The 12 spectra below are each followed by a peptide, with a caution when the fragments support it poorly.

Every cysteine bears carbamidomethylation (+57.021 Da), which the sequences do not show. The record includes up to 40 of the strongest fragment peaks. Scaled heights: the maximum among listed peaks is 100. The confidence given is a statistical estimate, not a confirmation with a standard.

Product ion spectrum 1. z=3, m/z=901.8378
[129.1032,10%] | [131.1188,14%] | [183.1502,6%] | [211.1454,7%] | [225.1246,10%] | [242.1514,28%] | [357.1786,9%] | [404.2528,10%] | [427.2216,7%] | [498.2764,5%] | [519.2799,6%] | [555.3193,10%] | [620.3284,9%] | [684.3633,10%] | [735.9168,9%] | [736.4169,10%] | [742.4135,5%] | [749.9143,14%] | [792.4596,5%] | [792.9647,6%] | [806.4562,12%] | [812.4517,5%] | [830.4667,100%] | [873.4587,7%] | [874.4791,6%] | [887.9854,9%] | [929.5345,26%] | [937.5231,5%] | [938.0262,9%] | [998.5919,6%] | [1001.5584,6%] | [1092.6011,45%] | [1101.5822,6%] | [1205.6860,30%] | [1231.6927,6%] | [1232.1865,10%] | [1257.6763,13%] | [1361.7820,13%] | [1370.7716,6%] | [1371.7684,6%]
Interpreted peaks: 129.1032: y1-H2O; 183.1502: int PL-CO; 211.1454: int PL; 225.1246: b2-NH3; 242.1514: b2; 357.1786: b3; 404.2528: y3; 427.2216: int PLTD; 498.2764: int PLMGV; 519.2799: y4; 555.3193: int PLTDK; 620.3284: y5; 684.3633: int PLTDKE; 742.4135: b7; 749.9143: b14^2; 806.4562: b15^2; 812.4517: y7-H2O; 830.4667: y7; 873.4587: b8; 887.9854: b16^2; 929.5345: y8; 937.5231: b17^2; 938.0262: b17^2 iso1; 1001.5584: b9; 1092.6011: y9; 1205.6860: y10; 1361.7820: y12
Best hit: LQDGSIKMKPLMGVIYVPLTDKEK
Reliability: very high
Molecular formula: C122H207N29O35S2
Theoretical neutral mass: 2702.4751 Da
Matched intensity: 80%
Source protein: Protein-L-isoaspartate(D-aspartate) O-methyltransferase (PCMT1, P22061)
Location: 198-221
Measured neutral mass: 2702.492 Da

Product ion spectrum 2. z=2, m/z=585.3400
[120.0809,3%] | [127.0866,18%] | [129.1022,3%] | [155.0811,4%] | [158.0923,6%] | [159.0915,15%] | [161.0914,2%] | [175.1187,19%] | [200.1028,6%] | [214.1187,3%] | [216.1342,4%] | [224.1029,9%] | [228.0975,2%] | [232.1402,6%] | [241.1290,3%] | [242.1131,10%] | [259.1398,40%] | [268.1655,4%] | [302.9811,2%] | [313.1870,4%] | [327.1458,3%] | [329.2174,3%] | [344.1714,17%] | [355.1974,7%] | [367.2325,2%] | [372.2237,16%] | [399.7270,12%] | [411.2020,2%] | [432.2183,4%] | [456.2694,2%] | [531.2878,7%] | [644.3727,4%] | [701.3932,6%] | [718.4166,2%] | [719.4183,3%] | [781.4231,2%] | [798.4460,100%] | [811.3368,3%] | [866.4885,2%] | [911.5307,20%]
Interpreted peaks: 127.0866: int PG-CO; 155.0811: int PG; 158.0923: y1-NH3; 175.1187: y1; 232.1402: y2; 241.1290: b2-H2O; 242.1131: b2-NH3; 259.1398: b2; 268.1655: int LPG; 355.1974: b3-NH3; 367.2325: int PGIV; 372.2237: b3; 399.7270: y8^2; 432.2183: y4; 456.2694: y9^2; 531.2878: y5; 644.3727: y6; 701.3932: y7; 781.4231: y8-NH3; 798.4460: y8; 911.5307: y9
Best hit: [+43.0058]-SKLPGIVAEGR
Reliability: high
Molecular formula: C50H88N16O16
Theoretical neutral mass: 1168.6564 Da
Matched intensity: 77%
Source protein: Antithrombin-III (SERPINC1, P01008)
Location: 381-391
Measured neutral mass: 1168.665 Da

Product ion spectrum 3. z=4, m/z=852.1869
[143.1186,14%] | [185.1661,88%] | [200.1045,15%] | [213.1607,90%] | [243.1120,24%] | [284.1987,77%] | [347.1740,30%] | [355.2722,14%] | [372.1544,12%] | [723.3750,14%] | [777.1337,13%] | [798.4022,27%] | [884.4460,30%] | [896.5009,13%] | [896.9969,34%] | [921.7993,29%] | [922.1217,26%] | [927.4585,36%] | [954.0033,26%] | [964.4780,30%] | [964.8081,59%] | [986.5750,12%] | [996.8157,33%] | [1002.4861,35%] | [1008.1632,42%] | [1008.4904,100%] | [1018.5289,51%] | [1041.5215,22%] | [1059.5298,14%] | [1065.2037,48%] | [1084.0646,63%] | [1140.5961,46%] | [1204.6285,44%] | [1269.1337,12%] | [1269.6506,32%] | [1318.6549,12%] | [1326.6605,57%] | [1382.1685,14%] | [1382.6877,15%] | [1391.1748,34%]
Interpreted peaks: 185.1661: a2; 213.1607: b2; 243.1120: int NQ; 284.1987: b3; 372.1544: int NQE; 896.5009: y14^2; 954.0033: y15^2; 1008.4904: y24^3; 1018.5289: y16^2; 1041.5215: y25^3; 1065.2037: y26^3; 1084.0646: y17^2; 1140.5961: y18^2; 1204.6285: y19^2; 1269.1337: y20^2; 1326.6605: y21^2; 1382.1685: y22-H2O^2; 1382.6877: y22-NH3^2; 1391.1748: y22^2
Best hit: VLAVNQEN[+0.9840]EQLMEDYEKLASDLLEWIRR
Reliability: moderate
Other candidates: VLAVNQENEQLMEDYEKLASDLLEWIRR isolated at M+1 (very low)
Measured neutral mass: 3404.718 Da

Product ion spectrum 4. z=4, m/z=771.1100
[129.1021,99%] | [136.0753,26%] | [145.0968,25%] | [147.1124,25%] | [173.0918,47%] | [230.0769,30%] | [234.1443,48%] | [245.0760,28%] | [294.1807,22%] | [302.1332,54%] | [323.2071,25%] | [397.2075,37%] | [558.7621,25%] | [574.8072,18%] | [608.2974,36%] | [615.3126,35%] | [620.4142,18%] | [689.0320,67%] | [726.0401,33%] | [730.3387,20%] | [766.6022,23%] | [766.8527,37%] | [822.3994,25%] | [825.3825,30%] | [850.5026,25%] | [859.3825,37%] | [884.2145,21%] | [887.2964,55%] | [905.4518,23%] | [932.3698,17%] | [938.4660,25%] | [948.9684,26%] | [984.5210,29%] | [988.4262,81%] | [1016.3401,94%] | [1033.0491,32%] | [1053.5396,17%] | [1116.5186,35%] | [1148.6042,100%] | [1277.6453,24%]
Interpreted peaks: 129.1021: y1-H2O; 136.0753: imm. Y; 147.1124: y1; 230.0769: int ND; 234.1443: y2; 245.0760: int DE; 323.2071: int PPK; 397.2075: y3; 558.7621: y9^2; 608.2974: y10^2; 615.3126: y5; 620.4142: int PPKVVV; 689.0320: y18^3; 730.3387: y6; 766.6022: precursor-H2O^4; 766.8527: precursor-NH3^4; 859.3825: y7; 984.5210: y17^2; 988.4262: y8; 1033.0491: y18^2; 1116.5186: y9
Best hit: [+42.0106]-GGDEEENDEPPKVVVTEVKEEDAFYSK
Reliability: high
Molecular formula: C133H201N31O53
Theoretical neutral mass: 3080.3986 Da
Matched intensity: 54%
Source protein: Nuclear pore complex protein Nup50 (NUP50, Q9UKX7)
Location: 335-361
Measured neutral mass: 3080.411 Da

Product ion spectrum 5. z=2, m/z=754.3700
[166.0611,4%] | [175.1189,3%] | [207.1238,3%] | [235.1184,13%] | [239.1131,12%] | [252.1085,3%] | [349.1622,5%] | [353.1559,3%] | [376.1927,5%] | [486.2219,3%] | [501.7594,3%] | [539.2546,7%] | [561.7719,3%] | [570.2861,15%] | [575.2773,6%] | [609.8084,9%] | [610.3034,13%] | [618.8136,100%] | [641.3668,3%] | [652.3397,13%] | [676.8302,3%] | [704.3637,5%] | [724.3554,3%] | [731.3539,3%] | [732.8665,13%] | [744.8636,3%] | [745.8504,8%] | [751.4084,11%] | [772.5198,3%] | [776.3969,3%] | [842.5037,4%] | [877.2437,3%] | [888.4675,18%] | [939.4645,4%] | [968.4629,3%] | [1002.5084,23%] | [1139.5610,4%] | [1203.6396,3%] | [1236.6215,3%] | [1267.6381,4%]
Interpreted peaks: 175.1189: y1; 207.1238: int PH-CO; 235.1184: int PH; 252.1085: int HN; 349.1622: int PHN; 376.1927: y3; 486.2219: int PHNH; 501.7594: y8^2; 539.2546: y4; 561.7719: y9-NH3^2; 570.2861: y9^2; 609.8084: y10-H2O^2; 618.8136: y10^2; 652.3397: y5; 751.4084: y6; 888.4675: y7; 1002.5084: y8; 1139.5610: y9; 1236.6215: y10
Best hit: [+43.0058]-LDPHNHVLYSNR
Reliability: very high
Molecular formula: C65H98N22O20
Theoretical neutral mass: 1506.7328 Da
Matched intensity: 70%
Source protein: Stress-induced-phosphoprotein 1 (STIP1, P31948)
Location: 33-44
Measured neutral mass: 1506.725 Da

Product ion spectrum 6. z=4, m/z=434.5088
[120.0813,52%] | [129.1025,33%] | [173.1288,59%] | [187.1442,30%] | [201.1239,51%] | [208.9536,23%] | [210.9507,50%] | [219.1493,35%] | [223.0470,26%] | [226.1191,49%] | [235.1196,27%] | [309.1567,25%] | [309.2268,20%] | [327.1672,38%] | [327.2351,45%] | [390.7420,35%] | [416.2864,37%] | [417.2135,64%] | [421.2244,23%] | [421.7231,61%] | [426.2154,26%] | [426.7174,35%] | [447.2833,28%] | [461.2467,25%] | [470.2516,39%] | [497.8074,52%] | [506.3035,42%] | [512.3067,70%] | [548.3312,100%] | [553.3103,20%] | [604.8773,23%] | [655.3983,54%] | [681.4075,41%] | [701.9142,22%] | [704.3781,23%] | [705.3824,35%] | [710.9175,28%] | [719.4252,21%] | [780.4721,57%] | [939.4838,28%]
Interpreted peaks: 129.1025: y1-H2O; 173.1288: a2; 201.1239: b2; 226.1191: int PQ; 309.1567: int PQT-H2O; 327.1672: int PQT; 390.7420: y6^2; 447.2833: y7^2; 497.8074: y8^2; 512.3067: y13^3; 548.3312: y9^2; 553.3103: y4; 604.8773: y10^2; 655.3983: y11^2; 681.4075: y5; 710.9175: y12-NH3^2; 719.4252: y12^2; 780.4721: y6
Best hit: LSPQTLTTIVKRYSK
Reliability: very high
Molecular formula: C78H135N21O23
Theoretical neutral mass: 1734.0040 Da
Matched intensity: 50%
Source protein: Grancalcin (GCA, P28676)
Location: 155-169
Measured neutral mass: 1734.006 Da

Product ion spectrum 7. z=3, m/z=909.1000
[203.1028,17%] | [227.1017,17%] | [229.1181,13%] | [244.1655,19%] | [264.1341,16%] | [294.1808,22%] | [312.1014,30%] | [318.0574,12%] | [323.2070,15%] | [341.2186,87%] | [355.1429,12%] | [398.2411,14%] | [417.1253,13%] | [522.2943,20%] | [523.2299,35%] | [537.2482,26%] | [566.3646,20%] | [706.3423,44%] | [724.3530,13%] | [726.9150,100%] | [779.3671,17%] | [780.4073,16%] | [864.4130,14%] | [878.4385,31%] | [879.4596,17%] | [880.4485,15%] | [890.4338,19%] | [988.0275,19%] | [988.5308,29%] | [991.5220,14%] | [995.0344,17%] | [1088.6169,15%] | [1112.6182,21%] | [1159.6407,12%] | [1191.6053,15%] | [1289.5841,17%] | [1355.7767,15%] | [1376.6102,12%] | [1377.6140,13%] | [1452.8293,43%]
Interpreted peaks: 244.1655: y2; 294.1808: int PPV; 323.2070: y3-H2O; 341.2186: y3; 355.1429: int CPP; 523.2299: int PPCPA; 726.9150: y14^2; 988.0275: y19^2; 988.5308: y19^2 iso1; 1088.6169: y10; 1159.6407: y11; 1355.7767: y13; 1452.8293: y14
Best hit: [+42.0106]-CCVECPPCPAPPVAGPSVFLFPPK
Reliability: high
Molecular formula: C123H185N29O33S4
Theoretical neutral mass: 2724.2572 Da
Matched intensity: 46%
Source protein: Immunoglobulin heavy constant gamma 2 (IGHG2, P01859)
Location: 102-125
Measured neutral mass: 2724.278 Da

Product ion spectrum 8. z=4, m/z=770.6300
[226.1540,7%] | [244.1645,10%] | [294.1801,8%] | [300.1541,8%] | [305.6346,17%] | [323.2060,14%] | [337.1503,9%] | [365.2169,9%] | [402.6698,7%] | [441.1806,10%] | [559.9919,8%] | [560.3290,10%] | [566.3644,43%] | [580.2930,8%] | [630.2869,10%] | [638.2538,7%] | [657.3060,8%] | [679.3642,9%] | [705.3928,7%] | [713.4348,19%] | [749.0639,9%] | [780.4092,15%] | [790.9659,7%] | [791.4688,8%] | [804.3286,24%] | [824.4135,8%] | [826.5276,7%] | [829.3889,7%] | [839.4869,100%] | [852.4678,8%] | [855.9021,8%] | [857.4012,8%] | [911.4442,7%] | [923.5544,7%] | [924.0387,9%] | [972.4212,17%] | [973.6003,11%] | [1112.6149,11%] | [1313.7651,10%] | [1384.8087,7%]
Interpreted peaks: 226.1540: y2-H2O; 244.1645: y2; 294.1801: int PPV; 323.2060: int PPK; 365.2169: int APPV; 559.9919: y16^3; 560.3290: y16^3 iso1; 566.3644: y5; 713.4348: y6; 790.9659: y15^2; 791.4688: y15^2 iso1; 826.5276: y7; 839.4869: y16^2; 973.6003: y8; 1313.7651: y12; 1384.8087: y13
Best hit: [+43.0058]-KCCVECPPCPAPPVAGPSVFLFPPKPK
Reliability: high
Molecular formula: C139H215N35O36S4
Theoretical neutral mass: 3078.4952 Da
Matched intensity: 54%
Source protein: Immunoglobulin heavy constant gamma 2 (IGHG2, P01859)
Location: 101-127
Measured neutral mass: 3078.491 Da

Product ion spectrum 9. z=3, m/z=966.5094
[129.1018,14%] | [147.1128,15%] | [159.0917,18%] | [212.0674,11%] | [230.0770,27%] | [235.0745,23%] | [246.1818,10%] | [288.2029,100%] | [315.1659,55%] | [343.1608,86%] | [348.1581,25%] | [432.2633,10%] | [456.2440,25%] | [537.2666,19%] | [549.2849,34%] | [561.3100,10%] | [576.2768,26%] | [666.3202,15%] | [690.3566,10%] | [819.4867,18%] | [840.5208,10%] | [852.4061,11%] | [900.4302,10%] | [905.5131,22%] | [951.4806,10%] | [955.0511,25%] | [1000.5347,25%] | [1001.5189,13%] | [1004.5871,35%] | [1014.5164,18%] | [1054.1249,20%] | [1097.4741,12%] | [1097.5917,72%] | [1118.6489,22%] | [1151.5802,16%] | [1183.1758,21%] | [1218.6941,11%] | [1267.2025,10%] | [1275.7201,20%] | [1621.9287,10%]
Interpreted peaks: 235.0745: b2; 288.2029: y2; 348.1581: b3; 840.5208: y7
Best hit: M[+15.9949]SINAEEVVVGDLVEVKGGDRIPADLR
Reliability: low
Measured neutral mass: 2896.506 Da

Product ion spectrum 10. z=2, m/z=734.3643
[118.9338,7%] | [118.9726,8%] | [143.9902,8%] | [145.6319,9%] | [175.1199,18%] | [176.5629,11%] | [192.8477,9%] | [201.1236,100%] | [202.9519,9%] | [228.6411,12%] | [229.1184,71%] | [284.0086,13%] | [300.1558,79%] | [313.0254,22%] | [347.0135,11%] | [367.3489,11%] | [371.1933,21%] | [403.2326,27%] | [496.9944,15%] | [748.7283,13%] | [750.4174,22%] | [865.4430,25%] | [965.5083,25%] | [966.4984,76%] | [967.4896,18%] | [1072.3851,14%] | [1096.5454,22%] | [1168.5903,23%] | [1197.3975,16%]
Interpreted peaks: 175.1199: y1; 201.1236: a2; 229.1184: b2; 300.1558: b3; 371.1933: b4; 403.2326: y3; 750.4174: y6; 865.4430: y7; 966.4984: y8
Best hit: DIAAMTN[+0.9840]SLFIDR
Reliability: very high
Molecular formula: C63H102N16O22S
Theoretical neutral mass: 1466.7075 Da
Matched intensity: 61%
Source protein: Tektin-4 (TEKT4, Q8WW24)
Location: 403-415
Measured neutral mass: 1466.714 Da

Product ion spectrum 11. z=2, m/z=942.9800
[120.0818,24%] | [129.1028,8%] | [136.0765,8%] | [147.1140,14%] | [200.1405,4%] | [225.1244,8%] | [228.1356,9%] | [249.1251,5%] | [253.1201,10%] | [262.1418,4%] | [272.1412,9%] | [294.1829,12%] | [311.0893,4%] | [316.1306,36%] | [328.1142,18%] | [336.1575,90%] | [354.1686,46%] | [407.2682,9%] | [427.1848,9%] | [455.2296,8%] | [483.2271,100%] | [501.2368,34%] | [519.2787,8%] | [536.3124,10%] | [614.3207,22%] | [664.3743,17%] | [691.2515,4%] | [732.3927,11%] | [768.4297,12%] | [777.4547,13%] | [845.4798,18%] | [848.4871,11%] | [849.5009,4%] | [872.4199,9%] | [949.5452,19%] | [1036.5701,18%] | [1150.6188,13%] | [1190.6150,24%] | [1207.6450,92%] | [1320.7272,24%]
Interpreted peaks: 120.0818: imm. F; 129.1028: y1-H2O; 147.1140: y1; 294.1829: y2; 407.2682: y3; 519.2787: y4-NH3; 536.3124: y4; 664.3743: y5; 777.4547: y6; 848.4871: y7; 949.5452: y8; 1036.5701: y9; 1150.6188: y10; 1190.6150: y11-NH3; 1207.6450: y11; 1320.7272: y12
Best hit: [+43.0058]-MAATFIGNSTAIQELFK
Reliability: high
Molecular formula: C84H133N21O26S
Theoretical neutral mass: 1883.9451 Da
Matched intensity: 40%
Source protein: Tubulin beta-4A chain (TUBB4A, P04350)
Location: 363-379
Measured neutral mass: 1883.945 Da

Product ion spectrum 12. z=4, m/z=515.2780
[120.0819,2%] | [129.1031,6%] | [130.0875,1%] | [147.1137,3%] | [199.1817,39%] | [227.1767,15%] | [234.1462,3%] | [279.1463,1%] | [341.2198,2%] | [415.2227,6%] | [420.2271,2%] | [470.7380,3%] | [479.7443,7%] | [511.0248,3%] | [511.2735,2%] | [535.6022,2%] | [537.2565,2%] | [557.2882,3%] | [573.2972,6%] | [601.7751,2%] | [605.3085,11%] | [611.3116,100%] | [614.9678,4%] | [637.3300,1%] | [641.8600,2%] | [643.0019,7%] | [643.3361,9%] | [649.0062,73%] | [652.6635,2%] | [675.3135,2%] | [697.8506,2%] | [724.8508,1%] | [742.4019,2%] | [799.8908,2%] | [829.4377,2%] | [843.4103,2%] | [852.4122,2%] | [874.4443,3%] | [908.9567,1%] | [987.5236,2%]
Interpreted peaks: 120.0819: imm. F; 129.1031: y1-H2O; 130.0875: y1-NH3; 147.1137: y1; 199.1817: a2; 227.1767: b2; 234.1462: y2; 279.1463: y4^2; 341.2198: b3; 415.2227: y7^2; 420.2271: y3; 470.7380: y8-H2O^2; 479.7443: y8^2; 511.0248: precursor-NH3^4; 511.2735: precursor-NH3^4 iso1; 535.6022: y13^3; 537.2565: y9^2; 557.2882: y4; 573.2972: y14^3; 601.7751: y10^2; 611.3116: y15^3; 649.0062: y16^3; 675.3135: y11^2; 724.8508: y12^2; 742.4019: y6; 829.4377: y7
Best hit: ILNLRVFEDESGKHWSK
Reliability: very high
Molecular formula: C93H144N26O27
Theoretical neutral mass: 2057.0694 Da
Matched intensity: 85%
Source protein: D-aminoacyl-tRNA deacylase 1 (DTD1, Q8TEA8)
Location: 49-65
Measured neutral mass: 2057.083 Da

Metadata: The sample derives from Homo sapiens. enzyme=trypsin. Fragmentation by HCD.